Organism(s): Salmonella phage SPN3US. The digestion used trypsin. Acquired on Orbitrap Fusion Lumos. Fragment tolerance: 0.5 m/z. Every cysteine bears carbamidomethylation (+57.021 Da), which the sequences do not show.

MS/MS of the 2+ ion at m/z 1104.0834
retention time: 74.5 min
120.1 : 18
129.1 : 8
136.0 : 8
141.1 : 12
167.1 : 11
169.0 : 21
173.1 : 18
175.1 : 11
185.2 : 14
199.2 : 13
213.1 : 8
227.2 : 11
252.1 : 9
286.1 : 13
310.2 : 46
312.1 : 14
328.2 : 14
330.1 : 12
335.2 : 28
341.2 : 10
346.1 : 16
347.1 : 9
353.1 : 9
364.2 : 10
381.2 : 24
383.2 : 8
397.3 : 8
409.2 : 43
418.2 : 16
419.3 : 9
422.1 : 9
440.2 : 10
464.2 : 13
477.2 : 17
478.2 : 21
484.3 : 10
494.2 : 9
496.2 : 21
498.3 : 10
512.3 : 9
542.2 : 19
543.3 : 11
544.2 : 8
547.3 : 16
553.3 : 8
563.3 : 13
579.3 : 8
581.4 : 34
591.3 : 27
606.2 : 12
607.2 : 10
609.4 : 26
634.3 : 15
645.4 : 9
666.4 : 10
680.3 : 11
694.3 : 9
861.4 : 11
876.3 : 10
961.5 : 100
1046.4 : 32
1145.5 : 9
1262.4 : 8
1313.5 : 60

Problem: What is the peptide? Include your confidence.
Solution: TALPPDVSLPAVGQGAVGIECR
Confidence: 99%

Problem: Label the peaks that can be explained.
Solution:
173.1  b2
175.1  y1
286.1  b3
335.2  y2
383.2  b4
464.2  y3
634.3  y5
666.4  a7
694.3  b7
861.4  y8
876.3  b9-H2O
961.5  y19++
1046.4  y10
1145.5  y11
1313.5  y13

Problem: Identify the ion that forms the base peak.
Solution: The ion y19++ gives the peak at m/z 961.5; it corresponds to the last 19 residues (PPDVSLPAVGQGAVGIECR), charge 2+.

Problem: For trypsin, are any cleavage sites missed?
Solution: None present.